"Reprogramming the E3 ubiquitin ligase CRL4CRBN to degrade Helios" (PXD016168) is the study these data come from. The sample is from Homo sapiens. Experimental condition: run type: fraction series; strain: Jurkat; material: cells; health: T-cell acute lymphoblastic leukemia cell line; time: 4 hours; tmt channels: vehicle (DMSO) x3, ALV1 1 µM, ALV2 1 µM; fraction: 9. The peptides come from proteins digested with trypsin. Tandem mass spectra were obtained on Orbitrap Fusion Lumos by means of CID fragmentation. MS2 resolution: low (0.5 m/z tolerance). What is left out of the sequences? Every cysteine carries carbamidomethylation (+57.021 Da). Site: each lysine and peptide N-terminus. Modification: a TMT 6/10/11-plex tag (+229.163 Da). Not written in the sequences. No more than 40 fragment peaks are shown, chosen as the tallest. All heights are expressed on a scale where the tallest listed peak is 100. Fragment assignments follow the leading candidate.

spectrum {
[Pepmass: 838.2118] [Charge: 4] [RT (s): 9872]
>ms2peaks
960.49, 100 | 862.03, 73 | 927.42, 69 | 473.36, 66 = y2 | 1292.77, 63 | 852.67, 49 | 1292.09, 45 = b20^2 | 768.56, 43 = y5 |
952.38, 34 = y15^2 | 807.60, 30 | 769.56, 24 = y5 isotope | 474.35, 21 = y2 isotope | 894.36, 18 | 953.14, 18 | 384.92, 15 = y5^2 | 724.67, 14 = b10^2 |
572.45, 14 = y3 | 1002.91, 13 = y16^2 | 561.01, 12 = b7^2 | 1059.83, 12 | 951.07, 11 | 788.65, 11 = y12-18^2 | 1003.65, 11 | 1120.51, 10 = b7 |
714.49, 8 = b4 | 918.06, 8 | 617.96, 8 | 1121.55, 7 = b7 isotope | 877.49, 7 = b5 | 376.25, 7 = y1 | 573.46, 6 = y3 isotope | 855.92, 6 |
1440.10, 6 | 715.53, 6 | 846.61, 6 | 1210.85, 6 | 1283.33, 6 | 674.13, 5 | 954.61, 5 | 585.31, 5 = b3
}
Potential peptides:
1) QVQEYQDLLTPVLHHTTEGYPVVPK (strong)
Formula: C148[13C]8H243N35[15N]2O44; Calculated monoisotopic mass: 3348.8124 Da; Share of listed intensity explained: 41%; Bond coverage: 10 of 24; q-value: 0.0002; Measured neutral mass: 3348.818 Da; Order not shown by the fragments: Q1-Q3, Q6-D7, P11-Y20, P21-V22